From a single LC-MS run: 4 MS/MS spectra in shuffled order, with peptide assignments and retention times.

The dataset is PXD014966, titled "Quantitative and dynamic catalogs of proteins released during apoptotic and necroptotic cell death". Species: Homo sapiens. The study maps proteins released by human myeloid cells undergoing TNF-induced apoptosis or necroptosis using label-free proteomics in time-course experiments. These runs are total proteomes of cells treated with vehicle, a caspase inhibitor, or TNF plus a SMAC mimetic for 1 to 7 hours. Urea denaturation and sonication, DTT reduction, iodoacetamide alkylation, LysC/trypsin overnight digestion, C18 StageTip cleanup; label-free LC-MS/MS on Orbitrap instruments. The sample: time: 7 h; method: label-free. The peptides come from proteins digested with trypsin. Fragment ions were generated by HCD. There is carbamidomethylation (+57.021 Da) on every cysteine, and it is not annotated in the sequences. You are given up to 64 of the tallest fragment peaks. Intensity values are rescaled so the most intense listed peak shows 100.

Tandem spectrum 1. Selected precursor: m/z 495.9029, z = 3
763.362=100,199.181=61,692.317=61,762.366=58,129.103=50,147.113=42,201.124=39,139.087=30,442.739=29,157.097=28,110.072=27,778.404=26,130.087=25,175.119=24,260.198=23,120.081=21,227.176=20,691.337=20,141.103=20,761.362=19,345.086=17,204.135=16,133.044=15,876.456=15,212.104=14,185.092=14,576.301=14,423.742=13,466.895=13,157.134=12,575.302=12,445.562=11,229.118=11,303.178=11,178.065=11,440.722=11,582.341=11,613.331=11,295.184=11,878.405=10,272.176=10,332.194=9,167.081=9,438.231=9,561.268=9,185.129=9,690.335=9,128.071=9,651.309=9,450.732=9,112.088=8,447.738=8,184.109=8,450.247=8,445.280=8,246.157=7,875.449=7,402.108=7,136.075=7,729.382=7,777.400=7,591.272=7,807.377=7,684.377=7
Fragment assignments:
147.113,y1 +K
204.135,y2 +G
332.194,y3 +Q
445.280,y4 +L
582.341,y5 +H
729.382,y6 +M[+15.9949]
450.247,y8²⁺ +GL
651.309,y11²⁺ +NCQ
466.895,y12³⁺ +P
185.092,b2 +SP
129.103,y1-H2O
130.087,y1-NH3
167.081,b2-H2O
157.097,a2
110.072,imm(H)
133.044,imm(C(cam))
Best candidate: SPNCQGLM[+15.9949]HLQGK
Estimated probability: 99%
Retention time: 26.5 min

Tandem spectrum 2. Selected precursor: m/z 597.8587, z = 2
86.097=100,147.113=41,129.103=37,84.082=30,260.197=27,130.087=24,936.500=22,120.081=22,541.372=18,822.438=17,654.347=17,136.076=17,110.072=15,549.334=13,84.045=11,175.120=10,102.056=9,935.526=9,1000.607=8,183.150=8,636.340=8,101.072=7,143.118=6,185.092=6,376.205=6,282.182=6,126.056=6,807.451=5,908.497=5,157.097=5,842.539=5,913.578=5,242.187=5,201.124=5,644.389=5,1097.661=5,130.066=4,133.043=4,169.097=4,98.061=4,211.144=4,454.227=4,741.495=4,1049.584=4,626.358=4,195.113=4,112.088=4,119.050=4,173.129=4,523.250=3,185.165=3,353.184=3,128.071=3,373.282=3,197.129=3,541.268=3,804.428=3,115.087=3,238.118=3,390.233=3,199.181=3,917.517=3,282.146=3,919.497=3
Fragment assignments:
147.113,y1 +K
260.197,y2 +L
373.282,y3 +I
541.372,y5 +PA
741.495,y7 +SI
842.539,y8 +T
913.578,y9 +A
1000.607,y10 +S
1097.661,y11 +P
549.334,y11²⁺
195.113,b2 +PP
282.146,b3 +S
353.184,b4 +A
454.227,b5 +T
541.268,b6 +S
654.347,b7 +I
822.438,b9 +PA
935.526,b10 +I
129.103,y1-H2O
130.087,y1-NH3
242.187,y2-H2O
523.250,b6-H2O
636.340,b7-H2O
804.428,b9-H2O
917.517,b10-H2O
626.358,a7
157.097,internal-PS-CO
169.097,internal-PA
173.129,internal-SI-CO
183.150,internal-IP-CO
185.092,internal-PS
201.124,internal-SI
211.144,internal-IP
282.182,internal-IPA
84.082,imm(K-NH3)
86.097,imm(L/I)
Best candidate: PPSATSIPAILK
Estimated probability: 99%
Retention time: 72.5 min

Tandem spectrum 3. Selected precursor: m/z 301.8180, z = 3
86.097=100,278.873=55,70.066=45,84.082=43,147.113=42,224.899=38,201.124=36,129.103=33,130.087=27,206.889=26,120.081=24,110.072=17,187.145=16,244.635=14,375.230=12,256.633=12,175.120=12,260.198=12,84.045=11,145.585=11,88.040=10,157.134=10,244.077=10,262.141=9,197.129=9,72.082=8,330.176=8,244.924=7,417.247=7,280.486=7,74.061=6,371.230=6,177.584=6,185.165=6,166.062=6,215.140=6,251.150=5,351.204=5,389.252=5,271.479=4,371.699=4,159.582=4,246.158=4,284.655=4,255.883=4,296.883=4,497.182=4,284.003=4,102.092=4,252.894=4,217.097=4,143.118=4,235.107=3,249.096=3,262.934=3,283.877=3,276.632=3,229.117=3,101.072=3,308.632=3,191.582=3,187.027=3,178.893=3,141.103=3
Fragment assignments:
147.113,y1 +K
74.061,y1²⁺
260.198,y2 +L
330.176,y5²⁺ +HDF
191.582,b3²⁺ +PM[+15.9949]H
497.182,b4 +D
249.096,b4²⁺
129.103,y1-H2O
130.087,y1-NH3
280.486,parent-CH4SO³⁺
70.066,imm(P)
84.082,imm(K-NH3)
86.097,imm(L/I)
88.040,imm(D)
110.072,imm(H)
120.081,imm(F)
Best candidate: PM[+15.9949]HDFLK
Estimated probability: 85%
Retention time: 24.8 min

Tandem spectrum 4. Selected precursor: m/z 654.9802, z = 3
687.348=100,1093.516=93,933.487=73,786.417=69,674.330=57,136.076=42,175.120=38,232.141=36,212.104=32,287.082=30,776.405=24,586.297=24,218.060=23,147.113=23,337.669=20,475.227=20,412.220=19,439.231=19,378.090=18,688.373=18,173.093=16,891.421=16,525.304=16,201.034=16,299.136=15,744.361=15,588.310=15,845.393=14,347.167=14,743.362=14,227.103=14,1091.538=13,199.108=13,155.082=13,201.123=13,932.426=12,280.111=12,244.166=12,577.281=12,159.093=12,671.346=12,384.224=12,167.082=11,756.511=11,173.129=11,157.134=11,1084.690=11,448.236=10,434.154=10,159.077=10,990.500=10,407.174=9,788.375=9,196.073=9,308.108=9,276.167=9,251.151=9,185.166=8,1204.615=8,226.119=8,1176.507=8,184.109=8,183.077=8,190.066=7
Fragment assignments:
175.120,y1 +R
448.236,y3 +CL
577.281,y4 +E
674.330,y5 +P
337.669,y5²⁺
788.375,y6 +N
845.393,y7 +G
932.426,y8 +S
1176.507,y10 +DE
299.136,b3 +PSN
412.220,b4 +I
525.304,b5 +L
688.373,b6 +Y
167.082,b2-H2O
671.346,b6-NH3
384.224,a4
136.076,imm(Y)
Best candidate: PSNILYVDESGNPECLR
Estimated probability: 99%
Retention time: 67.2 min